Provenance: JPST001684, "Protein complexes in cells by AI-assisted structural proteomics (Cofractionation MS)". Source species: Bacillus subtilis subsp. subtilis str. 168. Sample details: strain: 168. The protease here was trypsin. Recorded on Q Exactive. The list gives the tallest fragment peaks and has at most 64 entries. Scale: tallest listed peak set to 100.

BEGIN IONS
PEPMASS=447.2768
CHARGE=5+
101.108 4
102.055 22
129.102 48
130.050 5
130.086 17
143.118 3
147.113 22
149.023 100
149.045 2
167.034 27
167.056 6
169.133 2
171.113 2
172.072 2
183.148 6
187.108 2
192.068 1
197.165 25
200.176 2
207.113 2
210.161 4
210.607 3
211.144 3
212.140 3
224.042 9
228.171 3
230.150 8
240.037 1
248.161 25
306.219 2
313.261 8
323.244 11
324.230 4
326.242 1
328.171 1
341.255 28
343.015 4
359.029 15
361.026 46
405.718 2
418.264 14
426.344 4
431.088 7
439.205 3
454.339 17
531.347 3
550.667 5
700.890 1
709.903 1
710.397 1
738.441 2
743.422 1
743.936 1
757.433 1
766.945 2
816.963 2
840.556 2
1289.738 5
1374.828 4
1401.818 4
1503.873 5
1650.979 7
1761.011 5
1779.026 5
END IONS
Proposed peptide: KVLLEGNRPATGRPVLLGITK
Match confidence: strong, 90%
Taxon: Bacillus subtilis | Precursor neutral mass: 2231.348 Da | Residues the ladder does not order: K1-V2, G6-R13, P14-L16, G18-I19
What each peak is:
y1-H2O: 129.102
b3: 341.255
y2: 248.161
E immonium: 102.055
y1: 147.113
b4: 454.339
y1-NH3: 130.086
y4: 418.264
b3-H2O: 323.244
a3: 313.261
y2-H2O: 230.150
y17-H2O: 1761.011
y17: 1779.026
y16^3: 550.667
b2-H2O: 210.161
a4: 426.344
b3-NH3: 324.230
a1: 101.108
b2-NH3: 211.144
b2: 228.171
y5: 531.347
y8: 840.556
a2: 200.176
internal GNR: 328.171
internal VLL: 326.242